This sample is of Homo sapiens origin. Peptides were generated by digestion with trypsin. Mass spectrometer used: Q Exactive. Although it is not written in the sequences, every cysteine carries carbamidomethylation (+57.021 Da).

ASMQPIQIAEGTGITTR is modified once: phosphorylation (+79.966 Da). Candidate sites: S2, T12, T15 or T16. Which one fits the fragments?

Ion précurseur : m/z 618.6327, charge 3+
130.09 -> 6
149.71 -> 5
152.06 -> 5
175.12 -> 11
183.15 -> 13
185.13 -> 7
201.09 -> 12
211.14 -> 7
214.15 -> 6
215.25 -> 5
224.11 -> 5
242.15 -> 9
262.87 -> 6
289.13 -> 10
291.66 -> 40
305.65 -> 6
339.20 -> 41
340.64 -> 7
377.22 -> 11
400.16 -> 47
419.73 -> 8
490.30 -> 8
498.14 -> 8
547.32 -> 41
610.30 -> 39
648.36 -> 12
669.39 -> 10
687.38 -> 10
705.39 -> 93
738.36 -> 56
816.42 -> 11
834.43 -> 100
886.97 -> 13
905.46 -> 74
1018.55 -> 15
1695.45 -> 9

Site = S2; peptide = AS[+79.9663]MQPIQIAEGTGITTR. S2 accounts for y7 at 705.39, y8 at 834.43 and y9 at 905.46, which T12 cannot do. Evidence: y7 at 705.39, y8 at 834.43 and y9 at 905.46. Fits S2. Does not fit T15. There is a fit between y7 at 705.39, y8 at 834.43 and y9 at 905.46 and S2, and none between y7 at 705.39, y8 at 834.43 and y9 at 905.46 and T16.

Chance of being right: 99%
Peaks accounted for:
175.12: y1
183.15: int. PI-CO
185.13: int. IA
201.09: int. AE
211.14: int. PI
214.15: int. IQ-CO
242.15: int. IQ
339.20: int. QPI
377.22: y3
400.16: b4-H3PO4
490.30: y4
498.14: b4
547.32: y5
610.30: b6-H3PO4
648.36: y6
687.38: y7-H2O
705.39: y7
738.36: b7-H3PO4
816.42: y8-H2O
834.43: y8
905.46: y9
1018.55: y10